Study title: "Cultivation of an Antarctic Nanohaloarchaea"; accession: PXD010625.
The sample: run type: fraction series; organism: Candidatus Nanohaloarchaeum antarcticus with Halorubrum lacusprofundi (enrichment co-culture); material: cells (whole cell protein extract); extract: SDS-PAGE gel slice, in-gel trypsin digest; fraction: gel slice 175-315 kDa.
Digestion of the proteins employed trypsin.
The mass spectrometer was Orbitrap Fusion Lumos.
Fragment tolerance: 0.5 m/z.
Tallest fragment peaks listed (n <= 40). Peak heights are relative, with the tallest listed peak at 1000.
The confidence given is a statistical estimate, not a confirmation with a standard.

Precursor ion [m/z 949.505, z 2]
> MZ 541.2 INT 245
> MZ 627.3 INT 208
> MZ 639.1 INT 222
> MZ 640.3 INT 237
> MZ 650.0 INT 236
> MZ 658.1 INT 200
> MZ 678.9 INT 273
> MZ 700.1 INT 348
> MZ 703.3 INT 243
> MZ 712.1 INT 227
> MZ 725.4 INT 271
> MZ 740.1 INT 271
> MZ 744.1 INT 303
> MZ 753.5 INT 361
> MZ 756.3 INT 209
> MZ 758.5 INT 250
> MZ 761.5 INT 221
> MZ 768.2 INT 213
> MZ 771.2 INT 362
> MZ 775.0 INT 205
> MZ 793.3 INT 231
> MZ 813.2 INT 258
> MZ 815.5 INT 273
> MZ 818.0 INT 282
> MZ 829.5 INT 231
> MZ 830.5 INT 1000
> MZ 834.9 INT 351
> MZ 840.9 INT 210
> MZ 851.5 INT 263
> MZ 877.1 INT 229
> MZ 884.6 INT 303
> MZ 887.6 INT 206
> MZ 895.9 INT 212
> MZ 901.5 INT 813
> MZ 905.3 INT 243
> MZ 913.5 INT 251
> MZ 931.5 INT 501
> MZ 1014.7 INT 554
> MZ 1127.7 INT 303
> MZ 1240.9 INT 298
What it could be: {"EGWADVLLLAPATANTAGK": "90%"}
Mods: none; Share of listed intensity explained: 32%; Precursor neutral mass: 1896.995 Da
Assigned peaks: b5-18 541.2, b7-18 753.5, y9 830.5, b8 884.6, y10 901.5, y11 1014.7, y12 1127.7, y13 1240.9